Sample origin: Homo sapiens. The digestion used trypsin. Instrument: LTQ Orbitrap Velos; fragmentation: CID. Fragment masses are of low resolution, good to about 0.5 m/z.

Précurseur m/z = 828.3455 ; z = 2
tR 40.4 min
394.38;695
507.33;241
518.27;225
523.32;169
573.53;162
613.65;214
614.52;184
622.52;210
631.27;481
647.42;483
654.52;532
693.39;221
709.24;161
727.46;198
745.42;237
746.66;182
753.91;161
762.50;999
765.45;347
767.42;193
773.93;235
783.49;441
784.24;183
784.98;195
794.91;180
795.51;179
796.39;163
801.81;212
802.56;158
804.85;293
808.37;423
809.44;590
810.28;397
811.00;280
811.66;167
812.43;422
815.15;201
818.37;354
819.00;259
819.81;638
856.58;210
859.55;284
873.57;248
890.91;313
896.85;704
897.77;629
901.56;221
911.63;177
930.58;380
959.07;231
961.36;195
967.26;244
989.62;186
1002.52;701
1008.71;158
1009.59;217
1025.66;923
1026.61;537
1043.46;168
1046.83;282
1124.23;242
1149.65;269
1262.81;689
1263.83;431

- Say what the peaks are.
  y8 1025.66
b9 1002.52
y3 394.38
b11 1262.81
p-H2O 2+ 819.81
y8 isotope 1026.61
y5 654.52
y6 783.49
b11 isotope 1263.83
b10 1149.65
b8 873.57
y4 507.33
b7 745.42
b8-NH3 856.58
b7-H2O 727.46
y7 911.63

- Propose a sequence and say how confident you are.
  TGDEEVNQEFINM[+15.9949]N (confident)

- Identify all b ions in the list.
  b7, b8, b9, b10 and b11.